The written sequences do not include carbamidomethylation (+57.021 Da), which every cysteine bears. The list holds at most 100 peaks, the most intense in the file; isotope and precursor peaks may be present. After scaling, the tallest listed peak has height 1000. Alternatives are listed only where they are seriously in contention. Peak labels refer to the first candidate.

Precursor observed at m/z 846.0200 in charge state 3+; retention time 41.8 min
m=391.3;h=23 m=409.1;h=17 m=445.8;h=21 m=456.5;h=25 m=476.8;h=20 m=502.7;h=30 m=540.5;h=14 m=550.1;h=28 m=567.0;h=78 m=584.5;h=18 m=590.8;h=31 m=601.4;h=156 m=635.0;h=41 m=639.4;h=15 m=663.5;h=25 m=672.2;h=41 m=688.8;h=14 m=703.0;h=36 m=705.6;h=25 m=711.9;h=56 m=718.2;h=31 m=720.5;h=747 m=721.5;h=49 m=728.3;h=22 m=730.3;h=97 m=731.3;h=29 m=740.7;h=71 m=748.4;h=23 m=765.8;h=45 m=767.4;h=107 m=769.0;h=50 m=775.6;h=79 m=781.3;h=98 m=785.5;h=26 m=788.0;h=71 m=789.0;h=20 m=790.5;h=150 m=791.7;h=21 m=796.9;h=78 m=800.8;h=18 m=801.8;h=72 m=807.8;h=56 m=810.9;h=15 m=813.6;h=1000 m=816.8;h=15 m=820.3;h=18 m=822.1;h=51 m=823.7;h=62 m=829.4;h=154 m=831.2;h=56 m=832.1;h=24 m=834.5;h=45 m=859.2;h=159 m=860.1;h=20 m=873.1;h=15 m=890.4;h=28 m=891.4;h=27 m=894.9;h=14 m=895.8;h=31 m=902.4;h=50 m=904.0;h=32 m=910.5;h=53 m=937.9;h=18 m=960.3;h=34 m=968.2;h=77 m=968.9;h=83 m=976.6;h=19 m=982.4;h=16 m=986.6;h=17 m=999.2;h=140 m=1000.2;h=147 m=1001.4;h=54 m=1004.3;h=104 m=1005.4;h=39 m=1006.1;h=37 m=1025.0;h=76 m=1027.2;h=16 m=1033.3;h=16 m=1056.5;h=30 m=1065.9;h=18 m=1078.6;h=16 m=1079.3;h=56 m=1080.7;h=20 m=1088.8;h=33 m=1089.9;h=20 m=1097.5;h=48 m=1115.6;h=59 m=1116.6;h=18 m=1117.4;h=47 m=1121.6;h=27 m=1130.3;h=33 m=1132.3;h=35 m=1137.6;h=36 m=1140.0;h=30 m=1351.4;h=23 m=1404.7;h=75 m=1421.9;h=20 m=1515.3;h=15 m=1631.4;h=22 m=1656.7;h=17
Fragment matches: y3+ +ESR = 391.3, y5+ +PI = 601.4, y6+ +E = 730.3, y7+ +C = 890.4, y8+ +N = 1004.3, y12++ = 720.5, b7+ = 859.2, b12+ = 1404.7, b14++ +QN = 823.7, b15++ +C = 904.0, y14-H3PO4++ = 790.5, b9-H3PO4+ = 999.2, b9-H2O+ = 1079.3, p-H3PO4+++ = 813.6, y6+ M+1 = 731.3, b7+ M+1 = 860.1, y8+ M+1 = 1005.4
Peptide candidates:
1. SHPCT[Phospho]PVGT[Phospho]PPLQNCEPIESR (65%)
2. S[Phospho]HPCTPVGT[Phospho]PPLQNCEPIESR (25%)
Source protein: EF-hand calcium-binding domain-containing protein 6 (Efcab6, Q6P1E8); Location: 1311-1331

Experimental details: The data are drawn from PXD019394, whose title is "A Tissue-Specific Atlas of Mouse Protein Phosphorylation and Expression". The sample under study is from Mus musculus. Experimental condition: run type: fraction series; material: testis; extract: phosphopeptides, SCX-IMAC enrichment; fraction: 5. Cleaved with trypsin. Precursors were fragmented using CID; instrument: LTQ Orbitrap. The fragment scans are low resolution (about ±0.5 m/z).